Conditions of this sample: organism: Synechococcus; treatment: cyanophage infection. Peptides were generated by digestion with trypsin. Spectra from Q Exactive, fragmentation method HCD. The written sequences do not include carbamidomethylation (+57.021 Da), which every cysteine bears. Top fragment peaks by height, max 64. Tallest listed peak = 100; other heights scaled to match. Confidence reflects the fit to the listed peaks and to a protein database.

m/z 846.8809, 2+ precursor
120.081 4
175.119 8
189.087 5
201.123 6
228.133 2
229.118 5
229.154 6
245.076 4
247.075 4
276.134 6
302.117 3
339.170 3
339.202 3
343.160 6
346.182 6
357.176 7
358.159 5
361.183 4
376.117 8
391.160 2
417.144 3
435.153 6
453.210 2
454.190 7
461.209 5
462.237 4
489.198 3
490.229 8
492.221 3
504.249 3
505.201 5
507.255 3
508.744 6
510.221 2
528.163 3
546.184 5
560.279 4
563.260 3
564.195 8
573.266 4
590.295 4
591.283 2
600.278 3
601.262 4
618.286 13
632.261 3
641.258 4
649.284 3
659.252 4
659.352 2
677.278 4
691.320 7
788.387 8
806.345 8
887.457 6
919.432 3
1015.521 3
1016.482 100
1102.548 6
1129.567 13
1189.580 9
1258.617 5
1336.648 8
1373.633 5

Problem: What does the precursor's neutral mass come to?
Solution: 1691.747 Da, obtained as 2 × (m/z − 1.00728).

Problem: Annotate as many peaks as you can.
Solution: y1 (175.119), y3 (361.183), y4 (492.221), y5 (563.260), y6 (691.320), y7 (806.345), y8 (919.432), y9 (1016.482), y9(2+) (508.744), y10 (1129.567), y11 (1258.617), y12 (1373.633), b2 (189.087), b4 (435.153), b5 (564.195), b6 (677.278), b3-H2O (302.117), b4-H2O (417.144), b5-H2O (546.184), a6 (649.284), DE internal (245.076), MD internal (247.075), DEL internal (358.159), MDE internal (376.117), MDEL internal (489.198)

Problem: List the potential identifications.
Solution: {"STMDELPIDQAMADR": "near certain, 99%"}
Apparently also in the isolation window: DLQFSSQVEVVDGNR, charge 2, m/z 846.92; its peaks: b2 (229.118), y3 (346.182), b3 (357.176), y4 (461.209), b4 (504.249), y5 (560.279), y7 (788.387), y8 (887.457), y9 (1015.521), y10 (1102.548), y11 (1189.580), y12 (1336.648)